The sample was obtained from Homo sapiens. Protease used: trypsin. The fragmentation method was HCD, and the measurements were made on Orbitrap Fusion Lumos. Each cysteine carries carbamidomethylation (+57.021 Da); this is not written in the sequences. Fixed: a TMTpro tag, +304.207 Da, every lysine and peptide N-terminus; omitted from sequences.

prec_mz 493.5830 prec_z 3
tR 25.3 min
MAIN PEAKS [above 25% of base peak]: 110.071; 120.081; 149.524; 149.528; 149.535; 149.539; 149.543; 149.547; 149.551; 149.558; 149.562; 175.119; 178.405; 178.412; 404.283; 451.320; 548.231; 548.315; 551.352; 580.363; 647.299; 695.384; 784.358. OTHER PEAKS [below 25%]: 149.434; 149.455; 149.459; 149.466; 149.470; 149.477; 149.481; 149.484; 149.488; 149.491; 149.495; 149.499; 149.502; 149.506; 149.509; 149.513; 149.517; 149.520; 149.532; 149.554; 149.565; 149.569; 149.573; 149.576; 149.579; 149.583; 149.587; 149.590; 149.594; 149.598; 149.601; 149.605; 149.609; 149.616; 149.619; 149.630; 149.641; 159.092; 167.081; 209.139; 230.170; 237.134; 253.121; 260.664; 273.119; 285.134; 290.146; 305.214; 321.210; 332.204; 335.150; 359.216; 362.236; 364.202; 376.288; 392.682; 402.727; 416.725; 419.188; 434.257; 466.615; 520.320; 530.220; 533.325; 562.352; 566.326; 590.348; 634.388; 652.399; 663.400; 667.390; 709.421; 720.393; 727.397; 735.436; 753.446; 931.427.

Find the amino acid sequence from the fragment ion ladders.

The precursor ion (m/z 493.5830, charge 3+) has a neutral mass of 1477.727 Da.

The y ladder begins at 19.018 (water plus a proton) and is read from the C-terminus:
y1 175.119: +156.101 = R
y2 290.146: +115.027 = D
y3 419.188: +129.042 = E
y4 548.231: +129.043 = E
y5 647.299: +99.068 = V
y6 784.358: +137.059 = H
y7 931.427: +147.069 = F
Step from the last y ion to MH+: 547.31 = possibly D + Q, or E + N, or G + W, after taking off the terminal +304.21

From the N-terminus, the b series, with one proton (1.007) as its origin:
b1 362.236: +361.229 = G with the terminal +304.21
b2 548.315: +186.079 = W
b3 695.384: +147.069 = F

The matching peptide is GWFHVEEDR; 1477.727 Da is its calculated mass.

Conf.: high
Annotated peaks: 110.071 imm. H, 120.081 imm. F, 159.092 imm. W, 175.119 y1, 273.119 y2-NH3, 290.146 y2, 305.214 intact tag, 362.236 b1, 392.682 y6++, 416.725 b4++, 419.188 y3, 520.320 a2, 530.220 y4-H2O, 548.231 y4, 548.315 b2, 647.299 y5, 667.390 a3, 695.384 b3, 784.358 y6, 931.427 y7